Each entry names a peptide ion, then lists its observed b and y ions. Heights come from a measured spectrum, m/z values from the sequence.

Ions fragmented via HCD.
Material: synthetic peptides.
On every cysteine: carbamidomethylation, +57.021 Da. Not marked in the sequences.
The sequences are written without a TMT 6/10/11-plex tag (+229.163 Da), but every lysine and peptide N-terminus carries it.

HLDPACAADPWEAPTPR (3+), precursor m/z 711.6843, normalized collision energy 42
175.119=120 y1, 272.172=100 y2, 298.174=400 b3²⁺, 346.700=210 b4²⁺,
367.229=340 b1, 373.219=30 y3, 382.219=100 b5²⁺, 462.234=40 b6²⁺,
470.272=160 y4, 477.246=10 y8²⁺, 480.313=160 b2, 541.309=310 y5,
595.340=999 b3, 670.352=150 y6, 692.393=30 b4, 763.430=150 b5,
856.431=80 y7, 923.461=20 b6, 953.484=310 y8, 994.498=10 b7,
1068.511=20 y9, 1180.562=20 b9

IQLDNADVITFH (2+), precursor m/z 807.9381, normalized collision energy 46
156.077=999 y1, 303.145=110 y2, 343.254=320 b1, 404.193=20 y3,
471.313=480 b2, 584.397=150 b3, 699.424=310 b4, 813.467=140 b5,
884.504=50 b6, 999.531=390 b7, 1098.599=20 b8

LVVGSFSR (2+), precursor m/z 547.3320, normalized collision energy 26
175.119=899 y1, 262.151=80 y2, 343.254=999 b1, 409.219=50 y3,
442.323=729 b2, 496.251=60 y4, 541.391=490 b3, 553.273=430 y5

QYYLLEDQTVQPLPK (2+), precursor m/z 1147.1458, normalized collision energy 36
358.229=190 b1, 376.276=70 y1, 473.328=999 y2, 521.292=170 b2,
586.413=50 y3, 683.465=400 y4, 684.355=270 b3, 797.440=320 b4,
811.524=50 y5, 910.524=210 b5, 1039.566=160 b6, 1139.699=30 y8,
1154.593=220 b7, 1254.725=40 y9, 1282.652=100 b8, 1383.699=120 b9,
1482.768=50 b10, 1496.852=20 y11, 1610.826=90 b11, 1820.963=20 b13

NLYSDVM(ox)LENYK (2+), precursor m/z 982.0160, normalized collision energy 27
344.213=666 b1, 376.276=999 y1, 457.297=666 b2, 620.361=666 b3,
653.382=666 y3, 822.419=999 b5, 921.488=333 b6, 1141.612=333 y7

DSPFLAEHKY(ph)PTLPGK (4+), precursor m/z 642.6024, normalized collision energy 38
265.679=330 y3²⁺, 345.197=70 b1, 376.276=240 y1, 432.229=90 b2,
433.297=240 y2, 495.282=170 b9³⁺, 526.965=40 y9³⁺, 530.350=999 y3,
563.790=50 b8²⁺, 576.292=290 b10³⁺, 608.643=30 b11³⁺, 676.350=230 b4,
680.020=70 b13³⁺, 721.415=100 y8²⁺, 742.419=70 b9²⁺, 744.482=20 y5,
789.434=120 b5, 789.944=40 y9²⁺, 841.534=90 y6, 860.472=80 b6,
863.934=40 b10²⁺, 962.984=20 b12²⁺, 989.514=150 b7, 1019.526=20 b13²⁺

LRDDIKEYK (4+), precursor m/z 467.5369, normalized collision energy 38
250.181=80 b2²⁺, 307.695=260 b3²⁺, 343.254=70 b1, 365.208=999 b4²⁺,
376.276=400 y1, 400.589=40 b6³⁺, 421.750=20 b5²⁺, 443.603=120 b7³⁺,
497.957=30 b8³⁺, 499.355=10 b2, 513.323=370 y4²⁺, 539.339=330 y2,
569.865=509 y5²⁺, 600.379=20 b6²⁺, 614.382=20 b3, 627.379=90 y6²⁺,
664.901=30 b7²⁺, 668.382=190 y3, 684.892=50 y7²⁺, 729.409=50 b4,
842.493=20 b5

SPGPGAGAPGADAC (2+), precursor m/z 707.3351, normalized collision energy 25
179.048=210 y1, 250.086=110 y2, 317.202=70 b1, 365.113=50 y3,
471.276=30 b3, 590.224=889 y6, 625.351=20 b5, 661.261=30 y7,
696.388=80 b6, 718.282=30 y8, 753.409=70 b7, 824.446=999 b8,
943.394=10 y11, 978.521=20 b10, 1049.558=70 b11, 1097.468=20 y13,
1164.585=60 b12, 1235.622=60 b13

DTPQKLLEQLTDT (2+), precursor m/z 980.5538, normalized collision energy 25
345.197=130 b1, 446.245=50 b2, 571.353=30 b6²⁺, 577.283=30 y5,
627.895=90 b7²⁺, 671.356=20 b4, 692.416=150 b8²⁺, 706.325=20 y6,
756.445=250 b9²⁺, 757.935=10 y11²⁺, 812.987=500 b10²⁺, 819.409=10 y7,
863.511=360 b11²⁺, 921.025=999 b12²⁺, 932.494=10 y8, 1028.614=20 b5,
1141.698=40 b6, 1254.782=60 b7, 1289.751=10 y9, 1383.825=60 b8,
1511.883=20 b9, 1514.863=50 y11, 1615.910=90 y12